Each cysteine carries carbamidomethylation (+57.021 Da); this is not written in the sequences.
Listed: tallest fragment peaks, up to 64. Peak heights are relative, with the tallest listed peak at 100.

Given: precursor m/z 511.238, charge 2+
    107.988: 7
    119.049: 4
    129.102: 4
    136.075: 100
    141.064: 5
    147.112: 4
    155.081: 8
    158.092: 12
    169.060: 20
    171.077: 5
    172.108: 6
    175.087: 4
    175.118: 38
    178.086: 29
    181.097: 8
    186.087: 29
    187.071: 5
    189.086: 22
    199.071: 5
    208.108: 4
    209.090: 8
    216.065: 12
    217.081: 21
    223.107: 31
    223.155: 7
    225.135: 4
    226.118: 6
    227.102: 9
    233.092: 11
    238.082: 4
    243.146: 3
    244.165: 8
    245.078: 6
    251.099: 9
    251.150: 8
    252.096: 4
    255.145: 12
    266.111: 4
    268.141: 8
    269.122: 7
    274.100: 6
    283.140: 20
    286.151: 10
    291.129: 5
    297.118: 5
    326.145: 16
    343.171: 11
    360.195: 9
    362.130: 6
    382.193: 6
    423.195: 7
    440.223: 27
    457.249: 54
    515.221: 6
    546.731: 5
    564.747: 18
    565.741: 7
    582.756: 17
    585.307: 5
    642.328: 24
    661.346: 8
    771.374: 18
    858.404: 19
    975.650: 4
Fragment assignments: imm. Y = 136.075; y(4) = 457.249; y(1) = 175.118; a(2) = 223.107; internal GQ = 186.087; y(4)-NH3 = 440.223; y(6) = 642.328; internal SE-CO = 189.086; internal SE = 217.081; internal GQP = 283.140; internal EG-H2O = 169.060; y(8) = 858.404; y(7) = 771.374; y(1)-NH3 = 158.092; y(3)-NH3 = 343.171; b(2)-H2O = 233.092; y(2)-NH3 = 286.151; y(3) = 360.195; b(2) = 251.099; internal PG = 155.081; internal QP = 226.118; b(3)-H2O = 362.130; internal SEG = 274.100; internal SE-H2O = 199.071; internal EG = 187.071; y(5) = 585.307
Putative peptide: YSEGQPGQR, probability 99%
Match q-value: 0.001
Source protein: Glycine hydroxymethyltransferase (MGAL_10B012135, A0A8B6D5N5)
Organism: Mytilus galloprovincialis
Precursor neutral mass: 1020.461 Da
Stretches of unproven order: G7-Q8

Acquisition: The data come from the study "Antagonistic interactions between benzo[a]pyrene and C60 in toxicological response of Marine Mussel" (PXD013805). Taxon: Mytilus galloprovincialis. Sample conditions: material: digestive gland. Protein cleavage by trypsin. Instrument | LTQ Orbitrap Velos.